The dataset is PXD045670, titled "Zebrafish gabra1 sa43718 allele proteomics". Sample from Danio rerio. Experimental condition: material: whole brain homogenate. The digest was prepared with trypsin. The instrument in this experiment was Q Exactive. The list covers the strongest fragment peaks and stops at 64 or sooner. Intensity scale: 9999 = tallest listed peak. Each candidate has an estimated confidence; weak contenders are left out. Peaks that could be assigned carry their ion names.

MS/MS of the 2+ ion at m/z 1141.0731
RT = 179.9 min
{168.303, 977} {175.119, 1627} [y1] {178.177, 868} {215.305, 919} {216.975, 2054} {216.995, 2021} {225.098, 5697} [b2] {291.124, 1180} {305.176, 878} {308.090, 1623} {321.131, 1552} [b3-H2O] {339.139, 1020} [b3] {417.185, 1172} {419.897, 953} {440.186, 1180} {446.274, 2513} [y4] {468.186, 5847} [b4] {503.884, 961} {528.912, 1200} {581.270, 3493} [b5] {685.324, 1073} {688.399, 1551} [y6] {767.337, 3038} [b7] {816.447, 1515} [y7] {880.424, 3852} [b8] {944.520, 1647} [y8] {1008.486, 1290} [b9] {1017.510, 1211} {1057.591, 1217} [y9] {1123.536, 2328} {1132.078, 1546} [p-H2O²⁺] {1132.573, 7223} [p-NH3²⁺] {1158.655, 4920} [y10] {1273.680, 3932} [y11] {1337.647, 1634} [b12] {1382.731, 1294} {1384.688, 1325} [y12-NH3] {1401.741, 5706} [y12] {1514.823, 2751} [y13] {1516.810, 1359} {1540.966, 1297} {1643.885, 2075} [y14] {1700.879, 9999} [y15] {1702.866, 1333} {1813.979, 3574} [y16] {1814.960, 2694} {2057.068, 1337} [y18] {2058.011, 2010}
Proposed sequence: HSNEIGELQDTIQQLESALR
Confidence: secure, 99%
Elemental formula: C95H157N29O36
Theoretical neutral mass: 2280.1346 Da
Error: -1.3 ppm
Explained intensity: 73%
Bond coverage: 15 of 19
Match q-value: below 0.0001
From protein: Uncharacterized protein LOC321113 (neff1, Q7SZP4)
Organism: Danio rerio
Neutral mass: 2280.132 Da
Residues the ladder does not order: H1-S2, L15-E16, S17-L19